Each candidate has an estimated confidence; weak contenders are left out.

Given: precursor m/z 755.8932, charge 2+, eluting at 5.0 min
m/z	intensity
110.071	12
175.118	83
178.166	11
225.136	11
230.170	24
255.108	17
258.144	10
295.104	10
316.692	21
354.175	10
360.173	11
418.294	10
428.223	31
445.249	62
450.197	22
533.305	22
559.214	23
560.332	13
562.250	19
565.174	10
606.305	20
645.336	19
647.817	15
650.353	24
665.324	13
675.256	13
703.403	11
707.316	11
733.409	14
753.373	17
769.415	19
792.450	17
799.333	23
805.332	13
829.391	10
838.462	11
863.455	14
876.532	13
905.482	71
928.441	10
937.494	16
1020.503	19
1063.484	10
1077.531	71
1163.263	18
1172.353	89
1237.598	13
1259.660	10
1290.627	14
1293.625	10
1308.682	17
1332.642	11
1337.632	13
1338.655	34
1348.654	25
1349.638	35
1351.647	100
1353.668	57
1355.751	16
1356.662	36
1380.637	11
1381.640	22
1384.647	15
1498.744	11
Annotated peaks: 175.118 y1; 445.249 y5; 645.336 y7; 905.482 y9; 1020.503 y10; 1077.531 y11; 606.305 b3; 753.373 b4; 937.494 b6; 1237.598 b10; 428.223 y5-17
Peptide: [+304.2071]-EGDFLAEGGGVR
How sure: firm, 99%
Close rivals: none close
Formula: C59[13C]7H104N16[15N]2O22
Monoisotopic mass: 1509.7748 Da
Error: -2.0 ppm
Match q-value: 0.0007
Specificity: one end was not made by the enzyme
Residues the ladder does not order: none

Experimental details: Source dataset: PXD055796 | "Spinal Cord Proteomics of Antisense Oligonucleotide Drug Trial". In terms of species, the sample is from Homo sapiens. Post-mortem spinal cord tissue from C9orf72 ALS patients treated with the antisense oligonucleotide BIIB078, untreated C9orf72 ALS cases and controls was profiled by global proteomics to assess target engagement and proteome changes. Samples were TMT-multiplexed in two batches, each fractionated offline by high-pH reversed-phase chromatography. Sample conditions: run type: fraction series; material: spinal cord tissue; extract: high-pH reversed-phase peptide fraction; fraction: 43. Digestion was done with trypsin. The spectra come from Orbitrap Astral, and fragmentation was by HCD.